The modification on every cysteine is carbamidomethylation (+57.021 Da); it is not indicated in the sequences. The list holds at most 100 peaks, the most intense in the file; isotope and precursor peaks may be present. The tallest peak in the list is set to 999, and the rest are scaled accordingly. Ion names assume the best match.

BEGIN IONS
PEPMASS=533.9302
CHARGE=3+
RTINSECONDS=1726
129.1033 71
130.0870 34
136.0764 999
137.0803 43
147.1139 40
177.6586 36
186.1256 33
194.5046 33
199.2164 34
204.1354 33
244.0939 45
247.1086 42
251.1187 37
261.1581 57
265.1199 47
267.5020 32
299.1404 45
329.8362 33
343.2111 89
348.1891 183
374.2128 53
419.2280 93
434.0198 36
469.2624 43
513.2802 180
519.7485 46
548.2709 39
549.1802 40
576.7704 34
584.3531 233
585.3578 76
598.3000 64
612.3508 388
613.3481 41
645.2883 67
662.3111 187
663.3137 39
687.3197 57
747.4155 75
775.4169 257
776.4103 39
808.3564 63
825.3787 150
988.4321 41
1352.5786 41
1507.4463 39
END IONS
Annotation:
129.1033 → y1-H2O
130.0870 → y1-NH3
136.0764 → imm(Y)
137.0803 → imm(Y)+i
147.1139 → y1
186.1256 → y2-H2O
204.1354 → y2
244.0939 → int. NE
261.1581 → y3
348.1891 → y4
419.2280 → y5
513.2802 → b4
548.2709 → y6
584.3531 → a5
585.3578 → a5+i
612.3508 → b5
645.2883 → y7-NH3
662.3111 → y7
663.3137 → y7+i
747.4155 → a6
775.4169 → b6
808.3564 → y8-NH3
825.3787 → y8
988.4321 → y9
Best hit: ERINVYYNEASGGK 0.99
Formula: C69H106N20O24
Calculated mass: 1598.7689 Da
Mass error: -0.1 ppm
Precursor neutral mass: 1598.769 Da
Residues the ladder does not order: E1-N4

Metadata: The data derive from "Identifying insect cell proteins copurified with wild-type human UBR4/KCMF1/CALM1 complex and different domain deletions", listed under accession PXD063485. Organism of origin: Trichoplusia ni. Recorded for this sample: strain: High Five cells; material: purified recombinant human UBR4/KCMF1/CALM1 complex with copurified insect proteins; extract: HisTrap affinity and size-exclusion purification. Digestion: trypsin. Spectra were recorded on Orbitrap Exploris 480 using HCD fragmentation.